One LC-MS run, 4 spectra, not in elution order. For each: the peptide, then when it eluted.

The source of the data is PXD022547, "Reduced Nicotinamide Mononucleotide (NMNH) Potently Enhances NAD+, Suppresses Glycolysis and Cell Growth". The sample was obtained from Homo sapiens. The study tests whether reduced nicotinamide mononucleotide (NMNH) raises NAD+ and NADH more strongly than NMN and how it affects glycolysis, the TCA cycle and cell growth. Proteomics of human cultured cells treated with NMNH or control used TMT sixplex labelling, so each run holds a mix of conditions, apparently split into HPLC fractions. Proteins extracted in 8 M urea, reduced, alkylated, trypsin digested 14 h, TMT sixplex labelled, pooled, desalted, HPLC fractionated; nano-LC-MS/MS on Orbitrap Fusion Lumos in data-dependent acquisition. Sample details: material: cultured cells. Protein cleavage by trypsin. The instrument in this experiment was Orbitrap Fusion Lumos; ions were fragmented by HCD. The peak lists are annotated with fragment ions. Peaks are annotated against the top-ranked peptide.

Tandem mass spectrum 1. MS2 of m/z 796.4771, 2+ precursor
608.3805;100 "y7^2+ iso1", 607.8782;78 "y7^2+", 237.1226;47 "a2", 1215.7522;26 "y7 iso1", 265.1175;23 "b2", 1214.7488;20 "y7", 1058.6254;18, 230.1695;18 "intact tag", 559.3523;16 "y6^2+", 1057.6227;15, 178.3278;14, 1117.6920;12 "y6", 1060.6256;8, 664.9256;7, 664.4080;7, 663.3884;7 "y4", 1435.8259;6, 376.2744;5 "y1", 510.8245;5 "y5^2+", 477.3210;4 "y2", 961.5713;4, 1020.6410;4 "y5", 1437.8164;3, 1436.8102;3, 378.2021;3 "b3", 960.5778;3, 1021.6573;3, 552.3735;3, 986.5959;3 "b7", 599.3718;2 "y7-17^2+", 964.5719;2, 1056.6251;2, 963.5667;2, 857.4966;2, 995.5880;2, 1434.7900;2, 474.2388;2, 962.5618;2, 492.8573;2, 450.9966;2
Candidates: {"TYIPPK(+229.16)GETK(+229.16)": "99%"}
Recorded at 29.8 min

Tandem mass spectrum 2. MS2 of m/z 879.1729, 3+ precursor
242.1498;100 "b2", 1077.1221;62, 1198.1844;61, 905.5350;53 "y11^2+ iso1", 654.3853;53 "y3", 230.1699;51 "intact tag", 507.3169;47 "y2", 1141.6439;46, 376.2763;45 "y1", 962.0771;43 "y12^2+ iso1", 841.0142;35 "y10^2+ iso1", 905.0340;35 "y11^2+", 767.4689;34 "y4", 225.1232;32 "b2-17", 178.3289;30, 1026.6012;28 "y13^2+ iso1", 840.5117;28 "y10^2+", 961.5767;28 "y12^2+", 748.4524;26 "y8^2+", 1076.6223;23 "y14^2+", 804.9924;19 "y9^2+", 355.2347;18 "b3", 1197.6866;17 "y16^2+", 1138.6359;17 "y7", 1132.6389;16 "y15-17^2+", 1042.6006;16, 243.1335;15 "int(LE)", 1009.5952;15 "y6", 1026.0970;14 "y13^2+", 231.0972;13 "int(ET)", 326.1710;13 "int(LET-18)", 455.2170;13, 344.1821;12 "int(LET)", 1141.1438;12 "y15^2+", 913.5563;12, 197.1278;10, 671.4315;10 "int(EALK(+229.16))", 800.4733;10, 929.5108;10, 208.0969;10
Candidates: {"LQLETEIEALK(+229.16)EELLFMK(+229.16)": "99%"}
Recorded at 105.9 min

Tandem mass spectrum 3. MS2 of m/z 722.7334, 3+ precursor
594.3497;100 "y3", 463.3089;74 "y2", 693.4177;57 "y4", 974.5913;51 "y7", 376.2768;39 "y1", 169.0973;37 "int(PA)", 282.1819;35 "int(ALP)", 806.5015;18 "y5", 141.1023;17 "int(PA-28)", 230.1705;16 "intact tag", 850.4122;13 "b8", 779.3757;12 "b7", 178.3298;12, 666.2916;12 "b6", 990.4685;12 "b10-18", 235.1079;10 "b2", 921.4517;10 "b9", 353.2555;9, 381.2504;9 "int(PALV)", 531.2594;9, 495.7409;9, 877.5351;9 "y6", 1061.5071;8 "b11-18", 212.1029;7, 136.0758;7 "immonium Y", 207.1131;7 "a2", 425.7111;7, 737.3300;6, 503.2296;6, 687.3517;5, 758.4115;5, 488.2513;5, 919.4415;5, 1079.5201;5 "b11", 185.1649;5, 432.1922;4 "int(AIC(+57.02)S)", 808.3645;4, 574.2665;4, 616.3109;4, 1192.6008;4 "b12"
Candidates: {"YAIC(+57.02)SALAASALPALVMSK(+229.16)": "99%"}
Recorded at 95.7 min

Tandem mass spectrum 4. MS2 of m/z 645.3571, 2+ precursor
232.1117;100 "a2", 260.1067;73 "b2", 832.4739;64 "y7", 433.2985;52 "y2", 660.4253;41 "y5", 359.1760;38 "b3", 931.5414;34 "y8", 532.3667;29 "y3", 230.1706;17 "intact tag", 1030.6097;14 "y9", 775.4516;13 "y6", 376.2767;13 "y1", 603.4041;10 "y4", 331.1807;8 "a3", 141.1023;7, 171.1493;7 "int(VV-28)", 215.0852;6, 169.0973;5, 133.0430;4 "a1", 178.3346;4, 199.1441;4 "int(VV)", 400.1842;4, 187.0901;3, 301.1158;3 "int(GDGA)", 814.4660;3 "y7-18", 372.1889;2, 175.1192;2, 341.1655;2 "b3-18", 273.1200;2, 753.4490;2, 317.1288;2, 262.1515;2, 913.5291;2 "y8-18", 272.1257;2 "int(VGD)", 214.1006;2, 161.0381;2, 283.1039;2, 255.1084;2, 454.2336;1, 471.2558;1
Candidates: {"C(+57.02)VVVGDGAVGK(+229.16)": "99%"}
Recorded at 34.7 min